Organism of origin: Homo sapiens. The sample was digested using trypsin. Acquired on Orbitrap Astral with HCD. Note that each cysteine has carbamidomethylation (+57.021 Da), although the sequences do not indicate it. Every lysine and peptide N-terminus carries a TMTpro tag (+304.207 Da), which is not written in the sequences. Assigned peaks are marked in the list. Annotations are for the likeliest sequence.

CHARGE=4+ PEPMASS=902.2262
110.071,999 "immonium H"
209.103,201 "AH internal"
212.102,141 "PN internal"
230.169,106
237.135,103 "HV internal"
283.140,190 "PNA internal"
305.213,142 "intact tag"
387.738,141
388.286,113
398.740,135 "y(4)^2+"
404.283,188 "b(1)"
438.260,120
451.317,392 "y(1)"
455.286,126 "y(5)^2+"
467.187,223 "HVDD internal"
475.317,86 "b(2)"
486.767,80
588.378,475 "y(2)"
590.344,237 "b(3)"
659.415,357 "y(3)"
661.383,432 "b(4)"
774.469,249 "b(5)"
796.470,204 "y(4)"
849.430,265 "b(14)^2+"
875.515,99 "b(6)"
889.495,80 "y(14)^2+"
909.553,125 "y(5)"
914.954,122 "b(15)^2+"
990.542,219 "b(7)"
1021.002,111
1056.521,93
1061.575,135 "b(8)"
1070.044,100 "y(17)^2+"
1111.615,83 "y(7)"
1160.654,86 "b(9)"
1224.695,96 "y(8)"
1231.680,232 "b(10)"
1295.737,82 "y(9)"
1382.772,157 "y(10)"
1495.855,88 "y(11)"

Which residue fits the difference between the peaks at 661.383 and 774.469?
Taking the difference yields 113.086, in agreement with leucine or isoleucine (L/I), residue mass 113.084.

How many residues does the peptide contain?
Length: 29 residues.

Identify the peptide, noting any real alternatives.
VADALTN(+0.98)AVAHVDDMPNALSALSDLHAHK (0.99)

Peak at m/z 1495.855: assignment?
m/z: 1495.855 | Ion: y(11) | Description: the last 11 residues (LSALSDLHAHK), charge 1+

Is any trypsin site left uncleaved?
No missed sites.